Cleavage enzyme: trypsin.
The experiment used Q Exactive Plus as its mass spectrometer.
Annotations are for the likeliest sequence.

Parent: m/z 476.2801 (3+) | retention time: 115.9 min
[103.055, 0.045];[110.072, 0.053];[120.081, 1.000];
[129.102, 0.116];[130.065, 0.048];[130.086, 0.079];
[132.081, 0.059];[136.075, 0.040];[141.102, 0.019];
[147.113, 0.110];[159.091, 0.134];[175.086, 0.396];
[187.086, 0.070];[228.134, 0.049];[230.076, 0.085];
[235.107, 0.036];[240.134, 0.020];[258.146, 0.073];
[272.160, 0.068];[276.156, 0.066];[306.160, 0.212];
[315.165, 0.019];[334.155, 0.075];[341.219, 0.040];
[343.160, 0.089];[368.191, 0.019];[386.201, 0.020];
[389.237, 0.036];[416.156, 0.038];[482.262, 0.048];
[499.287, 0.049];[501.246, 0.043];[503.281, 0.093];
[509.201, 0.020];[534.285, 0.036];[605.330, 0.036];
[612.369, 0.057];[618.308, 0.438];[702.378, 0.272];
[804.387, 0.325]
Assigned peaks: y1 +K = 147.113; y6 = 534.285; y7 +A = 605.330; y8 +P = 702.378; b3 +SAL = 272.160; b5 +LN = 499.287; b6 +I = 612.369; y1-H2O = 129.102; y1-NH3 = 130.086; b5-NH3 = 482.262
Putative IDs:
  SALLNIIPASTGAAK [very high]
Molecular formula: C63H111N17O20
Mass error: -0.5 ppm
Backbone bonds with an ion: 7 of 14
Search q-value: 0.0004
Protein match: Glyceraldehyde-3-phosphate dehydrogenase (PBANKA_1326400, A0A509AQ04)
Position in protein: 204-218